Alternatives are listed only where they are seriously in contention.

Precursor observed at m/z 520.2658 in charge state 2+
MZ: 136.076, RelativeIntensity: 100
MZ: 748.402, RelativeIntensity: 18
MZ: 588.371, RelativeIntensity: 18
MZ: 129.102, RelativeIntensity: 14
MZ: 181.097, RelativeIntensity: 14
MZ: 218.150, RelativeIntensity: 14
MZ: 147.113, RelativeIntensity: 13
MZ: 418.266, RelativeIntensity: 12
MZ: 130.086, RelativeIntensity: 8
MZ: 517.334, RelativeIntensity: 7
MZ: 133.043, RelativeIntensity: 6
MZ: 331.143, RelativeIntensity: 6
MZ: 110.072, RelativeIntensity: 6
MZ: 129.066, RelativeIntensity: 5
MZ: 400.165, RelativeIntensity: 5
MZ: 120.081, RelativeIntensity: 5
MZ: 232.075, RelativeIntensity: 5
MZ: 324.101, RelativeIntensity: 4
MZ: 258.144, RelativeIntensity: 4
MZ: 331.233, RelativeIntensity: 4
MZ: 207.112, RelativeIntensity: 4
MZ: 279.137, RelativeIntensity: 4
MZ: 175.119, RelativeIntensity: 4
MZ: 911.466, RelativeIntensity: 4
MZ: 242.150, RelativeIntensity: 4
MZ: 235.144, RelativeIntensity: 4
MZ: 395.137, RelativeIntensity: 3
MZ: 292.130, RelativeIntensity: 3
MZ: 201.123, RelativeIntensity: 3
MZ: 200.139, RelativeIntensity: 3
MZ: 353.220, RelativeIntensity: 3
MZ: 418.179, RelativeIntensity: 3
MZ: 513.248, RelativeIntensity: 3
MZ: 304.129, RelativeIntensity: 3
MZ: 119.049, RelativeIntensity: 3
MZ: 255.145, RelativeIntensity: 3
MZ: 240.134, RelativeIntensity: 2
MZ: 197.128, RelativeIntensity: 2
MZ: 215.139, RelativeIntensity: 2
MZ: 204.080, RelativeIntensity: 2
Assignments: 129.066 b2; 129.102 y1-H2O; 130.086 y1-NH3; 133.043 imm C(cam); 136.076 imm Y; 147.113 y1; 200.139 y2-H2O; 201.123 y2-NH3; 204.080 internal-C[+57.0215]A-CO; 218.150 y2; 232.075 internal-C[+57.0215]A; 240.134 internal-AVS-H2O; 258.144 internal-AVS; 292.130 b3; 324.101 internal-YC[+57.0215]; 331.143 internal-C[+57.0215]AV; 331.233 y3; 395.137 internal-AYC[+57.0215]; 418.179 internal-C[+57.0215]AVS; 418.266 y4; 517.334 y5; 588.371 y6; 748.402 y7; 911.466 y8
Proposed peptide: GAYC[+57.0215]AVSIAK, probability 99%
Mods: carbamidomethylation on C4
Molecular formula: C45H74N12O14S
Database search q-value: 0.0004

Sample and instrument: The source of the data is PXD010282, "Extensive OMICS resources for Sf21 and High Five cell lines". Species listed for the study: Spodoptera frugiperda and Trichoplusia ni. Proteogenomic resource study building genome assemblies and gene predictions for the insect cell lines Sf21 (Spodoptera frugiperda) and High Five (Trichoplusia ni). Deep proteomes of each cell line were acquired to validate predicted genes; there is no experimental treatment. Sample conditions: strain: Sf21; material: cells; extract: tryptic peptides, high pH reversed-phase prefractionated; method: MaxQuant Andromeda peak list, HCD FTMS. The proteins were cleaved with trypsin. Fragment peaks have been charge-reduced to 1+ wherever their charge could be determined.